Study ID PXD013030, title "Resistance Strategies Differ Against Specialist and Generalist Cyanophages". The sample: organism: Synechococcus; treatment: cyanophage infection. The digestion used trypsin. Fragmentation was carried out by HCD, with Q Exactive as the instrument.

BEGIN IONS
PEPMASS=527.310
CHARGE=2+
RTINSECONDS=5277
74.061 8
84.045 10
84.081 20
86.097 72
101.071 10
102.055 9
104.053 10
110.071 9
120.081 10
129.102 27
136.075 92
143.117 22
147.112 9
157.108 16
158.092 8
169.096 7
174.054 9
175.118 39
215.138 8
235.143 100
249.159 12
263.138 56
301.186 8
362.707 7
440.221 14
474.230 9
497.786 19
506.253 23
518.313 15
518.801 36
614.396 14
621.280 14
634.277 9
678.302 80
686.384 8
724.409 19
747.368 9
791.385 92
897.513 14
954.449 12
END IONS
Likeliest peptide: RPADLALAAR [0.90]
Molecular formula: C45H80N16O13; Precursor neutral mass: 1052.605 Da; Order not fixed by the main ion series: P2-D4, L5-A9
Peak labels: 86.097 -> immonium L/I | 157.108 -> y1-H2O | 158.092 -> y1-NH3 | 175.118 -> y1 | 440.221 -> b4 | 518.313 -> precursor-H2O++ | 518.801 -> precursor-NH3++ | 614.396 -> y6 | 897.513 -> y9
Likely interfering peptide: VYLGDETTR/2 at m/z 527.26, with 263.138 -> b2 | 621.280 -> y5 | 678.302 -> y6 | 791.385 -> y7 | 954.449 -> y8